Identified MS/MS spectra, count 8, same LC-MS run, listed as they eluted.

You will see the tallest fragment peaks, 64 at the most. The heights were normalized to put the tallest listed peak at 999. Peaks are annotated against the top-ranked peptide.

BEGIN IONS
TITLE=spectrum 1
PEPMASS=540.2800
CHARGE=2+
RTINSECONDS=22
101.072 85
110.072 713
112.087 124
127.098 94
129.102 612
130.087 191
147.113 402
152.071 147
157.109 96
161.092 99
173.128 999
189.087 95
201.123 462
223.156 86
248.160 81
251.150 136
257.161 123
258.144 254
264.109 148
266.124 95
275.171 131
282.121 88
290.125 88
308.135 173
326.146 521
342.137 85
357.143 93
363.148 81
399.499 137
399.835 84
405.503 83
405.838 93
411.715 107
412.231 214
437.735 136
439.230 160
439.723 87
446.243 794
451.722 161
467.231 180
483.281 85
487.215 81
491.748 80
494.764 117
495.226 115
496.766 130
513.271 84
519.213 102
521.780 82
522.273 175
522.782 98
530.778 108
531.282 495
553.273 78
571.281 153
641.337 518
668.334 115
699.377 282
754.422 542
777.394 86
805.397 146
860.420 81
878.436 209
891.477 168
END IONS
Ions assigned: 101.072 imm(Q), 110.072 imm(H), 129.102 y1-H2O, 130.087 y1-NH3, 147.113 y1, 161.092 a2, 189.087 b2, 223.156 internal HL-CO, 251.150 internal HL, 257.161 y2-H2O, 258.144 y2-NH3, 266.124 internal QH, 275.171 y2, 308.135 b3-H2O, 326.146 b3, 412.231 y3, 437.735 y7-NH3++, 439.230 b4, 446.243 y7++, 467.231 b8++, 496.766 y8++, 531.282 parent-H2O++, 641.337 y5, 668.334 b6, 754.422 y6, 805.397 b7, 891.477 y7
Rank 1: STHLTQHQK 90%
Modifications: none
Monoisotopic mass: 1078.5520 Da
Bonds covered: 7 of 8
From protein: Zinc finger protein 184 (ZNF184, Q99676)
Neutral mass: 1078.545 Da

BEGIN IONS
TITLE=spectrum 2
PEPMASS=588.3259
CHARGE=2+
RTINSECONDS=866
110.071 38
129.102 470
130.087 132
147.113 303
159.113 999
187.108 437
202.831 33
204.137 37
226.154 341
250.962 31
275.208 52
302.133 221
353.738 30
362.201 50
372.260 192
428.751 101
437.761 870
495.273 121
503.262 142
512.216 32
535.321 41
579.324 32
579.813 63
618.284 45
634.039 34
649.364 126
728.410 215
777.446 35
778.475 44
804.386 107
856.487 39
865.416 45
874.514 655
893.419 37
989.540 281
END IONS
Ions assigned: 129.102 y1-H2O, 130.087 y1-NH3, 147.113 y1, 159.113 a2, 187.108 b2, 226.154 internal PK, 275.208 y2, 302.133 b3, 372.260 y3, 437.761 y7++, 495.273 y8++, 503.262 internal PKNY, 535.321 y4, 579.324 parent-H2O++, 579.813 parent-NH3++, 649.364 y5, 728.410 internal PKNYPK, 804.386 b7, 874.514 y7, 989.540 y8
Rank 1: SVDPKNYPKK 99%
Modifications: none
Monoisotopic mass: 1174.6346 Da
Bonds covered: 7 of 9
From protein: Interleukin-1 beta (IL1B, P01584)
Neutral mass: 1174.637 Da

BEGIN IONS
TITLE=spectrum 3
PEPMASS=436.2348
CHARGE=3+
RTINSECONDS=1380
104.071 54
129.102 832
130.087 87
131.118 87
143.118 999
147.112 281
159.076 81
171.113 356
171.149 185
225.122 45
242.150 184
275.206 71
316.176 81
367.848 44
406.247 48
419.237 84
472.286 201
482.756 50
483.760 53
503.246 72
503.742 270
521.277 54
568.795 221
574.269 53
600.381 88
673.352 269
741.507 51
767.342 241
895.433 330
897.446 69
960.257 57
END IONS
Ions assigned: 129.102 y1-H2O, 130.087 y1-NH3, 143.118 a2, 147.112 y1, 171.113 b2, 242.150 internal LQ, 275.206 y2, 406.247 y3, 503.246 y8-H2O++, 503.742 y8-NH3++, 521.277 y4, 568.795 y9++, 767.342 y6, 895.433 y7
Rank 1: AVLQKMDDMKK 99%
Modifications: none
Monoisotopic mass: 1305.6785 Da
Bonds covered: 7 of 10
From protein: ATPase family AAA domain-containing protein 2 (ATAD2, Q6PL18)
Neutral mass: 1305.683 Da

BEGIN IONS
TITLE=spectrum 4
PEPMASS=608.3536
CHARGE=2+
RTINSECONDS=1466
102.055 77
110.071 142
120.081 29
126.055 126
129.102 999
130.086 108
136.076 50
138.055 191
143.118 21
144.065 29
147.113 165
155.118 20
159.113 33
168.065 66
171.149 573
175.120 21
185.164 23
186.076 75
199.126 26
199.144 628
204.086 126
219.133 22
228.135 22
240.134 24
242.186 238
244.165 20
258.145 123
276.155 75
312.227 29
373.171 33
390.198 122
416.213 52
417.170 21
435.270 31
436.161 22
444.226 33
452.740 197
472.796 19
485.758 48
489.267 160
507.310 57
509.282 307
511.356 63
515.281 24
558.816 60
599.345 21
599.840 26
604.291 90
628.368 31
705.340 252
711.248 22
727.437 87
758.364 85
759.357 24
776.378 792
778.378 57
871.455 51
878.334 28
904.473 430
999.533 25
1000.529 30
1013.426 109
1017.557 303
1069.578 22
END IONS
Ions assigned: 102.055 imm(E), 129.102 y1-H2O, 130.086 y1-NH3, 147.113 y1, 171.149 a2, 199.144 b2, 242.186 internal LK, 258.145 y2-H2O, 276.155 y2, 312.227 b3, 373.171 y3-NH3, 390.198 y3, 416.213 internal KATD, 444.226 y8-NH3++, 452.740 y8++, 489.267 y4, 509.282 y9++, 511.356 b5, 558.816 y10++, 599.345 parent-H2O++, 599.840 parent-NH3++, 604.291 y5, 705.340 y6, 727.437 b7, 758.364 y7-H2O, 759.357 y7-NH3, 776.378 y7, 904.473 y8, 1000.529 y9-NH3, 1017.557 y9, 1069.578 b10
Rank 1: VVLKATDVNEK 99%
Modifications: none
Monoisotopic mass: 1214.6871 Da
Bonds covered: 10 of 10
From protein: Acidic amino acid decarboxylase GADL1 (GADL1, Q6ZQY3)
Neutral mass: 1214.693 Da

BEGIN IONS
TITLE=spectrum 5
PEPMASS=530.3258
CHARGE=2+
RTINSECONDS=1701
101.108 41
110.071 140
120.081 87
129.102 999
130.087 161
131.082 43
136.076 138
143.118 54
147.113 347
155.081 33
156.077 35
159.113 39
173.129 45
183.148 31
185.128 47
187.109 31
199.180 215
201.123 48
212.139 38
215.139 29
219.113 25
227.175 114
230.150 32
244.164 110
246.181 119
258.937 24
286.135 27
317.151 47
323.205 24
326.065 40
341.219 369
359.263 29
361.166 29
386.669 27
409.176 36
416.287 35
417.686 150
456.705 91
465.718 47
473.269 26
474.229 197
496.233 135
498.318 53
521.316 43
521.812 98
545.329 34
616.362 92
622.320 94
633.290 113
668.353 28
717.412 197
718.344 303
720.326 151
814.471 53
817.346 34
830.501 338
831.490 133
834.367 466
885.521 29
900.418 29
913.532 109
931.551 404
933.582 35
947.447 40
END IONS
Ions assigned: 101.108 a1, 129.102 y1-H2O, 130.087 y1-NH3, 147.113 y1, 212.139 b2-H2O, 230.150 b2, 246.181 y2, 359.263 y3, 416.287 y4, 521.316 parent-H2O++, 521.812 parent-NH3++, 545.329 y5, 616.362 y6, 717.412 y7, 814.471 b8, 830.501 y8, 913.532 b9, 931.551 y9
Rank 1: KTLTAEGLVK 99%
Modifications: none
Monoisotopic mass: 1058.6336 Da
Bonds covered: 9 of 9
From protein: Zinc finger and BTB domain-containing protein 40 (ZBTB40, Q9NUA8)
Neutral mass: 1058.637 Da

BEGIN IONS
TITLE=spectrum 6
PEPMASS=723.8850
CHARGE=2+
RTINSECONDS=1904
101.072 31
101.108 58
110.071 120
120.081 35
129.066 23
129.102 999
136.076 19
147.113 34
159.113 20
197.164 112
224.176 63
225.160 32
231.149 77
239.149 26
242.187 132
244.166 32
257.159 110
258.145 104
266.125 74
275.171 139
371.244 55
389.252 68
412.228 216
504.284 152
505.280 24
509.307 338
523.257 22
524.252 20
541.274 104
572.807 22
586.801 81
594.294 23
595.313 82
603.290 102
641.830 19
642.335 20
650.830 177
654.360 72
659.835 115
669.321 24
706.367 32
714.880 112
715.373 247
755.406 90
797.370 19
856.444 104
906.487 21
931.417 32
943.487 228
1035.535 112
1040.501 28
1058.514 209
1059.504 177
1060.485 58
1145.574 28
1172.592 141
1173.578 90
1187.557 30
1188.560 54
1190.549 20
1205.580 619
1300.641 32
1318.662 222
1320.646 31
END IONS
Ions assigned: 101.072 imm(Q), 101.108 a1, 110.071 imm(H), 120.081 imm(F), 129.102 y1-H2O, 147.113 y1, 224.176 b2-H2O, 225.160 b2-NH3, 242.187 b2, 257.159 y2-H2O, 258.145 y2-NH3, 266.125 internal HQ, 275.171 y2, 371.244 b3-H2O, 389.252 b3, 412.228 y3, 504.284 b4, 523.257 y4-H2O, 524.252 y4-NH3, 541.274 y4, 586.801 b10++, 594.294 y10-H2O++, 603.290 y10++, 641.830 b11-H2O++, 642.335 b11-H2O++ 13C, 650.830 b11++, 654.360 y5, 659.835 y11++, 714.880 parent-H2O++, 715.373 parent-NH3++, 755.406 y6, 856.444 y7, 906.487 b8, 943.487 y8, 1035.535 b9, 1040.501 y9-H2O, 1058.514 y9, 1172.592 b10, 1187.557 y10-H2O, 1188.560 y10-NH3, 1205.580 y10, 1300.641 b11, 1318.662 y11
Rank 1: KLFDSTTLEHQK 99%
Modifications: none
Monoisotopic mass: 1445.7514 Da
Bonds covered: 11 of 11
From protein: Eukaryotic translation initiation factor 3 subunit I (EIF3I, Q13347)
Neutral mass: 1445.755 Da

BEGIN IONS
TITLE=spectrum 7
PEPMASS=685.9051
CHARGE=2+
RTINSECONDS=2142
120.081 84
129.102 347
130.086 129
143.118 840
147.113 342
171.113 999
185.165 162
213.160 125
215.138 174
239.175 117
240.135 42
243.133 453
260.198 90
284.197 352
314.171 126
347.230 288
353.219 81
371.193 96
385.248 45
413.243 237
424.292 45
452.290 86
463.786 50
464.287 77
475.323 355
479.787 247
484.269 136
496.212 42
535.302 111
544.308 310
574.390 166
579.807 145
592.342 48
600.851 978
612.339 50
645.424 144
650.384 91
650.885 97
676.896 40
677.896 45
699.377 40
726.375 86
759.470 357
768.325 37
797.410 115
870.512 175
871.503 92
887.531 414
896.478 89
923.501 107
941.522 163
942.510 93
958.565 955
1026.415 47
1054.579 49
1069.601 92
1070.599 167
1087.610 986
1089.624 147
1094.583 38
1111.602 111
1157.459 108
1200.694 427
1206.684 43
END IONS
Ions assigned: 129.102 y1-H2O, 130.086 y1-NH3, 143.118 a2, 147.113 y1, 171.113 b2, 185.165 internal VI-CO, 213.160 internal VI, 215.138 internal IE-CO, 243.133 internal IE, 260.198 y2, 284.197 b3, 314.171 internal IEA, 347.230 y3, 413.243 b4, 475.323 y4, 479.787 y9++, 535.302 y10-H2O++, 544.308 y10++, 574.390 y5, 592.342 y11-NH3++, 600.851 y11++, 612.339 b6, 645.424 y6, 650.384 y12++, 650.885 y12++ 13C, 676.896 parent-H2O++, 726.375 b7, 759.470 y7, 797.410 b8, 870.512 y8-NH3, 887.531 y8, 896.478 b9, 958.565 y9, 1069.601 y10-H2O, 1087.610 y10, 1094.583 b11-NH3, 1111.602 b11, 1200.694 y11, 1206.684 b12-H2O
Rank 1: AVIEAQNAVKSIK 99%
Modifications: none
Monoisotopic mass: 1369.7929 Da
Bonds covered: 12 of 12
From protein: Cytoplasmic dynein 1 heavy chain 1 (DYNC1H1, Q14204)
Neutral mass: 1369.796 Da

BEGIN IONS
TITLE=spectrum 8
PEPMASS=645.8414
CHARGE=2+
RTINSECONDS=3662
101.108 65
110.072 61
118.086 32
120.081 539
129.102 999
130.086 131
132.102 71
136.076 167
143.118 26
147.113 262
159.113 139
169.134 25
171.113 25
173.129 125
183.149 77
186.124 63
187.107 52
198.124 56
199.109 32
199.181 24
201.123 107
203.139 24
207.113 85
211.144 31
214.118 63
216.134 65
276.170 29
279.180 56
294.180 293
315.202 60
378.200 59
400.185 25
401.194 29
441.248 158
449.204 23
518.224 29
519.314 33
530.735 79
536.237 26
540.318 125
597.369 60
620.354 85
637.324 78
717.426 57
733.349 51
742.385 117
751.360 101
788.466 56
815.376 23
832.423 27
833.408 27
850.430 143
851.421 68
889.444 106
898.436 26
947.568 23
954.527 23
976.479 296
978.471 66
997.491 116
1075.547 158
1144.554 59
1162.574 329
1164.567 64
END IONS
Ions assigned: 101.108 a1, 120.081 imm(F), 129.102 y1-H2O, 130.086 y1-NH3, 147.113 y1, 159.113 internal SV-CO, 187.107 internal SV, 198.124 b2-H2O, 199.109 b2-NH3, 216.134 b2, 276.170 y2-H2O, 294.180 y2, 315.202 b3, 441.248 y3, 449.204 internal FSDV, 540.318 y4, 637.324 parent-NH3++, 733.349 b7-H2O, 751.360 b7, 832.423 b8-H2O, 833.408 b8-NH3, 850.430 b8, 889.444 y7, 976.479 y8, 997.491 b9, 1075.547 y9, 1144.554 b10, 1162.574 y10
Rank 1: KSVSFSDVFFK 99%
Modifications: none
Monoisotopic mass: 1289.6656 Da
Bonds covered: 8 of 10
From protein: NADH dehydrogenase [ubiquinone] 1 beta subcomplex subunit 3 (NDUFB3, O43676)
Neutral mass: 1289.668 Da

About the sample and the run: The sample material stems from Homo sapiens. Experimental condition: strain: SUP-B15; material: cells; extract: HLA class I bound peptides (immunoprecipitation); method: Q Exactive. Fragment ions were generated by HCD.